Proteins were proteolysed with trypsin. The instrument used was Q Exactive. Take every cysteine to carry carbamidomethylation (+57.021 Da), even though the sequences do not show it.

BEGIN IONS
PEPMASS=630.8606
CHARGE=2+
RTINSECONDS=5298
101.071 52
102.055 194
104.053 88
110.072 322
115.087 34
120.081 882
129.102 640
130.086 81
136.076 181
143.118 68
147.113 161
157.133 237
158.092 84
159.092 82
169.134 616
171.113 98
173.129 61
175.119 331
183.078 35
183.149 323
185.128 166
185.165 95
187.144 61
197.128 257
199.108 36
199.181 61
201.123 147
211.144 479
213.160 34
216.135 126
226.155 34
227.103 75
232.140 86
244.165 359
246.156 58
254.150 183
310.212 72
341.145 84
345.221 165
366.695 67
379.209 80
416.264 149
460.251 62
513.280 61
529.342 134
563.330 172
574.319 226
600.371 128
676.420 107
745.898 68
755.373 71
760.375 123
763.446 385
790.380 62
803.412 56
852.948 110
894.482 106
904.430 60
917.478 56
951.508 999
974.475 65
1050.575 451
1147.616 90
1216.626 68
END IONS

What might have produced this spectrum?
#1 LPVGMSLFAVAR (very strong, 99%)

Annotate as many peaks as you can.
m/z 104.053: imm M
m/z 120.081: imm F
m/z 143.118: int AV-CO
m/z 158.092: y1-NH3
m/z 169.134: int PV-CO
m/z 171.113: int AV
m/z 173.129: int SL-CO
m/z 175.119: y1
m/z 183.149: a2
m/z 197.128: int PV
m/z 201.123: int SL
m/z 211.144: b2
m/z 246.156: y2
m/z 254.150: int PVG
m/z 310.212: b3
m/z 345.221: y3
m/z 416.264: y4
m/z 563.330: y5
m/z 574.319: y11²⁺
m/z 676.420: y6
m/z 763.446: y7
m/z 894.482: y8
m/z 951.508: y9
m/z 1050.575: y10

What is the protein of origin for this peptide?
Pristinamycin I synthase 3 (MXAN_1023, Q1DDI9), residues 431 to 442.